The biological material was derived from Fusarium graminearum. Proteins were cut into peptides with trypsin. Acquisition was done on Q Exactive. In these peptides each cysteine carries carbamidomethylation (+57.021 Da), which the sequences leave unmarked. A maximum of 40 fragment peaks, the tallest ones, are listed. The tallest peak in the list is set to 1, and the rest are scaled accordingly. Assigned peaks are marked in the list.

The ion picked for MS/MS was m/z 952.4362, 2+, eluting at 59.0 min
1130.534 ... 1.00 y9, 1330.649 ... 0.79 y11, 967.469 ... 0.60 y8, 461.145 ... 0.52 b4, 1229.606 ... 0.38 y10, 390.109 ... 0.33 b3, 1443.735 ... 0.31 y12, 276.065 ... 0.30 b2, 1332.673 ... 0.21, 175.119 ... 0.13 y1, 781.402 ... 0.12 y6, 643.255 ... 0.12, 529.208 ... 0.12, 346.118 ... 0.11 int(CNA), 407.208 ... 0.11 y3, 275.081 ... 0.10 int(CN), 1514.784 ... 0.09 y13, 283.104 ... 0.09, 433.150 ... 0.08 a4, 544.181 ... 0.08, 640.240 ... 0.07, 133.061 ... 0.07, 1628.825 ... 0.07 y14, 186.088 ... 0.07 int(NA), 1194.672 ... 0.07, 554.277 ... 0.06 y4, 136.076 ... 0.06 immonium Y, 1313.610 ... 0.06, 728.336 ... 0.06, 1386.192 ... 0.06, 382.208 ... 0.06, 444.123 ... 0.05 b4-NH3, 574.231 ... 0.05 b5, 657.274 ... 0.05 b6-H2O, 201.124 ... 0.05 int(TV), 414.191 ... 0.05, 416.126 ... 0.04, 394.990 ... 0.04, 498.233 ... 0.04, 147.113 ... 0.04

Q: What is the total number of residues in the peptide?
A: 16 amino acid residues.

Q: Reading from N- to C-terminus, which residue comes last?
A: Arginine (R)

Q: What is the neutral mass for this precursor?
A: With 1.00728 as the proton mass, (m/z − 1.00728) × 2 = 1902.858 Da.

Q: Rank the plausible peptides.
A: DCNALTVYGENLFMTR
Probability: 99%
Other contenders: none